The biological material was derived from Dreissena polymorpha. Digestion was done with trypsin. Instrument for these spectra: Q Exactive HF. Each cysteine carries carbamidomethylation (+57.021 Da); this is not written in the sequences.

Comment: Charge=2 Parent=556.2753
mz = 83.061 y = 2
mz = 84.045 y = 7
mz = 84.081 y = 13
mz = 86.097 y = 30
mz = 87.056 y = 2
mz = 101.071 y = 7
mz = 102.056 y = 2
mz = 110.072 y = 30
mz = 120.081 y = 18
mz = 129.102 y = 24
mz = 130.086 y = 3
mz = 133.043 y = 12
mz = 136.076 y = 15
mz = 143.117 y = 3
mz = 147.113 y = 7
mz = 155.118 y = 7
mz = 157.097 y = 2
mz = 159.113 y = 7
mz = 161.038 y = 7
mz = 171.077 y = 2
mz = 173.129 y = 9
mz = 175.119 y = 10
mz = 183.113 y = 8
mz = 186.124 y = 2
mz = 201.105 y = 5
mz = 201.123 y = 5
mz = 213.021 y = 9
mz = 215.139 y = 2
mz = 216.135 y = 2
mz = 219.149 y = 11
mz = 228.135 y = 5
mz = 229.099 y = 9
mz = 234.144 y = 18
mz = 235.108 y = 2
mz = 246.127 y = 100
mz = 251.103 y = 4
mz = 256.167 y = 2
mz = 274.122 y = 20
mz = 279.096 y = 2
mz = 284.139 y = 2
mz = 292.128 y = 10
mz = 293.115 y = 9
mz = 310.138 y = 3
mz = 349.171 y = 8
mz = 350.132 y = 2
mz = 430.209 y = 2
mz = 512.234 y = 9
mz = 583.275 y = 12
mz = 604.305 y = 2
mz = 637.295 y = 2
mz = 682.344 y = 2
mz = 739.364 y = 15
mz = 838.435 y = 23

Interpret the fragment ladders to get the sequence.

The precursor's neutral mass is 1110.536 Da, given m/z 556.2753 and charge 2+.

y ladder as read from the C-terminus, with water plus a proton (19.018) as the base:
y1 147.113: +128.095 = K
y2 234.144: +87.031 = S
y3 349.171: +115.027 = D
y4 512.234: +163.063 = Y
y5 583.275: +71.041 = A
y6 682.344: +99.069 = V
y7 739.364: +57.020 = G
y8 838.435: +99.071 = V
MH+ minus the last y ion: 273.11 = a mass that would fit C(+57.02) + L/I, or S + W

b series, read from the N-terminus, starting from a proton (1.007):
b2 274.122: +273.115 = a mass that would fit C(+57.02) + L/I, or S + W
b 430.209: +156.087 = a mass that would fit R, or G + V

Putting the steps together: (273.115 Da)VGVAYDSK. This is not a full sequence.

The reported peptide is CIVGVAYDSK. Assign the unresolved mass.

C[Carbamidomethyl]I weighs 273.115, for the gap of 273.115.
Calculated mass 1110.538 Da; observed 1110.536 Da.

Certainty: near certain
Annotated peaks: immonium K-NH3 84.081, immonium L/I 86.097, y1-H2O 129.102, y1-NH3 130.086, a1 133.043, immonium Y 136.076, y1 147.113, internal VG 157.097, y2-H2O 216.135, internal GVA 228.135, y2 234.144, internal AY 235.108, a2 246.127, internal YD-CO 251.103, internal VGV 256.167, b2 274.122, internal YD 279.096, y3 349.171, internal AYD 350.132, b4 430.209, y4 512.234, y5 583.275, y6 682.344, y7 739.364, y8 838.435